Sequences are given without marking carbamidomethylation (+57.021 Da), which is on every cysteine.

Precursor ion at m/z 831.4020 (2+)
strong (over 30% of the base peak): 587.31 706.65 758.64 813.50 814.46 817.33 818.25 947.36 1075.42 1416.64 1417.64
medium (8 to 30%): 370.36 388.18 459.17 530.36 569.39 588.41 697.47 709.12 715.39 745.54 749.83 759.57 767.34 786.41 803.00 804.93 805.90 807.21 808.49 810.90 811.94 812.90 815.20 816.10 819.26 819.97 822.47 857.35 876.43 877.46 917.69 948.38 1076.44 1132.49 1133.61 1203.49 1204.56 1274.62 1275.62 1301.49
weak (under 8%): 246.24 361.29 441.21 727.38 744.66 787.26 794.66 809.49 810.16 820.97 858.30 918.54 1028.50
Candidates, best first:
  SYHAASQMAKPEDVK - 0.99
PTMs: none
Mass error: +0.9 ppm
Explained intensity: 51%
Protein match: T-complex protein 1 subunit alpha (TCP1, P12612)
Residues: 479-493
Assigned peaks: 246.24 y2 | 361.29 y3 | 587.31 y5 | 715.39 y6 | 786.41 y7 | 1132.49 y10 | 1203.49 y11 | 1274.62 y12 | 706.65 y13^2 | 388.18 b3 | 459.17 b4 | 530.36 b5 | 876.43 b8 | 947.36 b9 | 1075.42 b10 | 1301.49 b12 | 1416.64 b13 | 758.64 b14^2 | 1028.50 y9-NH3 | 441.21 b4-H2O | 727.38 b7-H2O | 697.47 y13-H2O^2 or y6-H2O | 822.47 precursor-H2O^2 | 588.41 y5 iso1 | 787.26 y7 iso1 | 877.46 b8 iso1 | 948.38 b9 iso1 | 1076.44 b10 iso1 | 1133.61 y10 iso1 | 1204.56 y11 iso1 | 1275.62 y12 iso1 | 1417.64 b13 iso1

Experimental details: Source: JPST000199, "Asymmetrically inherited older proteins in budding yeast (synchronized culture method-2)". Derived from Saccharomyces cerevisiae. Recorded for this sample: run type: fraction series; material: mother cells; time: one synchronized cell cycle from virgin G1 cells; fraction: 14. Proteins were cut into peptides with trypsin. For these measurements the instrument was LTQ Orbitrap. Fragments were measured at unit resolution, so match them within 0.5 m/z.